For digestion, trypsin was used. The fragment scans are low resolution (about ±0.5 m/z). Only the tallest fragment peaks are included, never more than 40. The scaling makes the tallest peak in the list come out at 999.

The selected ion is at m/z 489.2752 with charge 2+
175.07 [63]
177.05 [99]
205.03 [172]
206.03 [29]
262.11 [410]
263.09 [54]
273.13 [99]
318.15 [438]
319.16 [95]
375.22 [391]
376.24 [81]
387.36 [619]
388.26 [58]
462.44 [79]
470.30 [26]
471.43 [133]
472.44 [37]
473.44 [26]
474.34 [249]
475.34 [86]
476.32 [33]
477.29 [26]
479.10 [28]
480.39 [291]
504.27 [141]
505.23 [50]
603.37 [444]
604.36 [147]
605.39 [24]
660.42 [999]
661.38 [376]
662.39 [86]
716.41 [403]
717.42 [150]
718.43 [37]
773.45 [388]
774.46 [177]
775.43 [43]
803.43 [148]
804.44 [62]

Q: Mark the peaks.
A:
660.42,y6
387.36,y7++
603.37,y5
318.15,b3
262.11,y2
716.41,b7
375.22,y3 or b4
773.45,y7
661.38,y6 isotope
480.39,prec-H2O++
474.34,y4
774.46,y7 isotope
205.03,b2
717.42,b7 isotope
803.43,b8
604.36,y5 isotope
504.27,b5
177.05,a2
475.34,y4 isotope
175.07,y1
804.44,b8 isotope
505.23,b5 isotope

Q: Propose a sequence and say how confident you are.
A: GFIGEVISR (0.99)

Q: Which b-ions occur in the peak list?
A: b2, b3, b5, b7 and b8.